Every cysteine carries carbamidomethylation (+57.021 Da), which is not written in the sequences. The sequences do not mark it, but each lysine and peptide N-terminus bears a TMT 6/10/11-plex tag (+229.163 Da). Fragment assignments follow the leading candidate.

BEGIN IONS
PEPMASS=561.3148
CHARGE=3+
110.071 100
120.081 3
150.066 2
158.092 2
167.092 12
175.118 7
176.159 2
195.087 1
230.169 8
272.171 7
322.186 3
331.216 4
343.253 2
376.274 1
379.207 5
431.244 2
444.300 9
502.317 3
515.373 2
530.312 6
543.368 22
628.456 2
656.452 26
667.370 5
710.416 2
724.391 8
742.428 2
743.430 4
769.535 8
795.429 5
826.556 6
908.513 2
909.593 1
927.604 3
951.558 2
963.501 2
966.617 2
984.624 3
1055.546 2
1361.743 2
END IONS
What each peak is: 110.07 is immonium H | 158.09 is y1-NH3 | 167.09 is internal-HG-CO | 175.12 is y1 | 195.09 is internal-HG | 230.17 is intact tag | 272.17 is y2 | 379.21 is internal-HGAL | 431.24 is b3 | 502.32 is a4 | 530.31 is b4 | 667.37 is b5 | 710.42 is y6-CH4SO | 724.39 is b6 | 795.43 is b7 | 908.51 is b8 | 951.56 is y9-CH4SO | 1055.55 is b9
Hits: {"GSGVHGALM[Oxidation]ILEPR": "almost certain"}
Mass error: +2.5 ppm
Bonds covered: 9 of 13
Source protein: SAM domain-containing protein (NEMVEDRAFT_v1g79910, A7RFP8)
Organism: Nematostella vectensis
Residues the ladder does not order: G1-G3, I10-E12

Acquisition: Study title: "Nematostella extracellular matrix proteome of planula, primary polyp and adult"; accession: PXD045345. The sample comes from Nematostella vectensis. Sample conditions: material: decellularized mesoglea (extracellular matrix). Proteins were digested with trypsin. The mass spectrometer used for acquisition was Q Exactive.